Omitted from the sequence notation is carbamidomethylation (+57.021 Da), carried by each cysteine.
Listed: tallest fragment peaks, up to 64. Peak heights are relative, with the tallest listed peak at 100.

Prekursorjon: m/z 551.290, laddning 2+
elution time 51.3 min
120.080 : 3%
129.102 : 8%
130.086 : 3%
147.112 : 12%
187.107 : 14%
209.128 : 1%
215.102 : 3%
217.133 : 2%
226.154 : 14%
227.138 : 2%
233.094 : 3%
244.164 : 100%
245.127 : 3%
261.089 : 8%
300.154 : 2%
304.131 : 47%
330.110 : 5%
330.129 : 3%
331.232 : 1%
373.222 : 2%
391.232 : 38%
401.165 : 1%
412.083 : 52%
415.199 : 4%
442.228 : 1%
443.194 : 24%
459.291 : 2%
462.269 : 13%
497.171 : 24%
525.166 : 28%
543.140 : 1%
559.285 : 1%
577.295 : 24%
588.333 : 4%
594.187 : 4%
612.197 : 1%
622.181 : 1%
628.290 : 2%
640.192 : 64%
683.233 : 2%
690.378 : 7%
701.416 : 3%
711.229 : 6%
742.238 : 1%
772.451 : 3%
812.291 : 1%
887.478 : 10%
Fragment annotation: y1 +K at 147.11, y3 +AI at 331.23, y4 +Q at 459.29, y5 +E at 588.33, y6 +I at 701.42, y7 +A at 772.45, y8 +D at 887.48, b2 +DV at 215.10, b3 +D at 330.13, b4 +A at 401.17, y1-H2O at 129.10, y1-NH3 at 130.09, a2 at 187.11
Best candidate: DVDAIEQAIK (probable)
Calculated mass: 1100.5714 Da; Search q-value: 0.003; Peptide ends: one end was not made by the enzyme; Order not fixed by the main ion series: D1-V2, A8-I9

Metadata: Enzymatic digestion was performed using trypsin. How were the spectra acquired? On Orbitrap Fusion Lumos, using HCD.